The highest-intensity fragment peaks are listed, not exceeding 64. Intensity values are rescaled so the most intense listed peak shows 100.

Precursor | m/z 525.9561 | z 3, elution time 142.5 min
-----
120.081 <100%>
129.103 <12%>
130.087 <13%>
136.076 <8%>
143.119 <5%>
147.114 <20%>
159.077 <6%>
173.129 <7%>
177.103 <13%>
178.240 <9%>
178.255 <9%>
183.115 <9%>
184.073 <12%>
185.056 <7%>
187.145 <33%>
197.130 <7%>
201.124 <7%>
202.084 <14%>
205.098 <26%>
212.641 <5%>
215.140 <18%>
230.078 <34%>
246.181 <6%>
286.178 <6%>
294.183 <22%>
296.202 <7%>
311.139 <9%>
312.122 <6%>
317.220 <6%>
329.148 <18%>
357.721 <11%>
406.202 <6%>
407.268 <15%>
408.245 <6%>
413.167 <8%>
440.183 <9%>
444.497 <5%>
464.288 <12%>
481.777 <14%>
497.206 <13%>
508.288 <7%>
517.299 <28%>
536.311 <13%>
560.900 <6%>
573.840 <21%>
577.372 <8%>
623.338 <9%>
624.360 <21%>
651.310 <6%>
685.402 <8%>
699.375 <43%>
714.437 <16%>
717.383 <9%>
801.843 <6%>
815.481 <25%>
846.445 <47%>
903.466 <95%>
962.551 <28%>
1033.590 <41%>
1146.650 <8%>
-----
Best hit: NDVTLAFTHLFAVK (0.99)
Modifications: none | Chemical formula: C74H114N18O20 | Mass error: +0.5 ppm | Share of listed intensity explained: 57% | Bond coverage: 12 of 13 | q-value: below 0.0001 | Protein match: FACT complex subunit spt-16 (spt-16, Q9N5R9) | Residues: 160-173 | Taxon: Caenorhabditis elegans | Precursor neutral mass: 1574.846 Da
Peak assignments:
-----
120.081 <100%> [Imm-F]
129.103 <12%> [y(1)-H2O]
130.087 <13%> [y(1)-NH3]
136.076 <8%> [unknown]
143.119 <5%> [unknown]
147.114 <20%> [y(1)]
159.077 <6%> [unknown]
173.129 <7%> [int(VT-CO)]
177.103 <13%> [unknown]
178.240 <9%> [unknown]
178.255 <9%> [unknown]
183.115 <9%> [int(VT-H2O)]
184.073 <12%> [unknown]
185.056 <7%> [unknown]
187.145 <33%> [int(TL-CO)]
197.130 <7%> [int(TL-H2O)]
201.124 <7%> [int(VT)]
202.084 <14%> [a(2)]
205.098 <26%> [unknown]
212.641 <5%> [unknown]
215.140 <18%> [int(TL)]
230.078 <34%> [b(2)]
246.181 <6%> [y(2)]
286.178 <6%> [int(TLA)]
294.183 <22%> [unknown]
296.202 <7%> [unknown]
311.139 <9%> [b(3)-H2O]
312.122 <6%> [b(3)-NH3]
317.220 <6%> [y(3)]
329.148 <18%> [b(3)]
357.721 <11%> [y(6)++]
406.202 <6%> [unknown]
407.268 <15%> [unknown]
408.245 <6%> [y(7)++]
413.167 <8%> [b(4)-NH3]
440.183 <9%> [unknown]
444.497 <5%> [unknown]
464.288 <12%> [y(4)]
481.777 <14%> [y(8)++]
497.206 <13%> [unknown]
508.288 <7%> [y(9)-H2O++]
517.299 <28%> [y(9)++]
536.311 <13%> [unknown]
560.900 <6%> [unknown]
573.840 <21%> [y(10)++]
577.372 <8%> [y(5)]
623.338 <9%> [unknown]
624.360 <21%> [y(11)++]
651.310 <6%> [unknown]
685.402 <8%> [unknown]
699.375 <43%> [unknown]
714.437 <16%> [y(6)]
717.383 <9%> [unknown]
801.843 <6%> [unknown]
815.481 <25%> [y(7)]
846.445 <47%> [unknown]
903.466 <95%> [unknown]
962.551 <28%> [y(8)]
1033.590 <41%> [y(9)]
1146.650 <8%> [unknown]
-----

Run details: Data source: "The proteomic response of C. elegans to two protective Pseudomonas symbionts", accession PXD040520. The sample analysed here came from Caenorhabditis elegans. The sample: material: whole body; genotype: wild type; treatment: Pseudomonas lurida MYb11; time: 12 h post L4 (young adult); medium: peptone-free medium plates. Enzyme: trypsin. MS2 spectra: HCD, acquired on Orbitrap Fusion Lumos.